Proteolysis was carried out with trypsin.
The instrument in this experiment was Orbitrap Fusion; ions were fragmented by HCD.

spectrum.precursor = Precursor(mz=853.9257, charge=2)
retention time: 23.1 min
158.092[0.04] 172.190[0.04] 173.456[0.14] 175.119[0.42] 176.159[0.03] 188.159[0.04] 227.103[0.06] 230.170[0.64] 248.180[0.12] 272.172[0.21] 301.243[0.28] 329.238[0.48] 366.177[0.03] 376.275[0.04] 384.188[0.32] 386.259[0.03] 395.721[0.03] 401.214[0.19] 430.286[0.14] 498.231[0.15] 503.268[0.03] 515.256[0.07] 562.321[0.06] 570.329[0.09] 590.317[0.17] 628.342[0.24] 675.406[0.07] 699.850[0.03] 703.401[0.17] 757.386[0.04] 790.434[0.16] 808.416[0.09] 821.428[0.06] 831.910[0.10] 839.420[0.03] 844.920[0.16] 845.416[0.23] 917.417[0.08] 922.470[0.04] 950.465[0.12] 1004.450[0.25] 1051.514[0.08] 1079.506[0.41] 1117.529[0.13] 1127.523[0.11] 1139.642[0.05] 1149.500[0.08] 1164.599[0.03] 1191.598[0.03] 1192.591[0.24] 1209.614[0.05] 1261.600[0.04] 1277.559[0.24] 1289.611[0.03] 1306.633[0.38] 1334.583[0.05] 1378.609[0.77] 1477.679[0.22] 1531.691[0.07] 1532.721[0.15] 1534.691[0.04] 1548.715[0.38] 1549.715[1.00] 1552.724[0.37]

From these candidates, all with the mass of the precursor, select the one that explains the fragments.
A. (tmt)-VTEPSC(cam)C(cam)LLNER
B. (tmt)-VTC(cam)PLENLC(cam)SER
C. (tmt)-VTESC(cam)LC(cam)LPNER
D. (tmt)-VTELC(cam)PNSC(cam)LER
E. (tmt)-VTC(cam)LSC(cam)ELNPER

E, sequence (tmt)-VTC(cam)LSC(cam)ELNPER. Matched ions (b and y): 6 for A, 8 for B, 10 for C, 6 for D and 20 for E.

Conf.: 0.99
Assignments: y1 175.119, y3 401.214, y4 515.256, y5 628.342, y6 757.386, y7 917.417, y8 1004.450, y9 1117.529, y10 1277.559, y11 1378.609, b1 329.238, b2 430.286, b3 590.317, b4 703.401, b5 790.434, b6 950.465, b7 1079.506, b8 1192.591, b9 1306.633, b11 1532.721, y1-NH3 158.092, y3-NH3 384.188, y4-NH3 498.231, b9-NH3 1289.611, a1 301.243, a3 562.321, a4 675.406, a6 922.470, a7 1051.514, a8 1164.599, prec-H2O++ 844.920, prec-NH3++ 845.416, internal PE 227.103, cleaved tag 230.170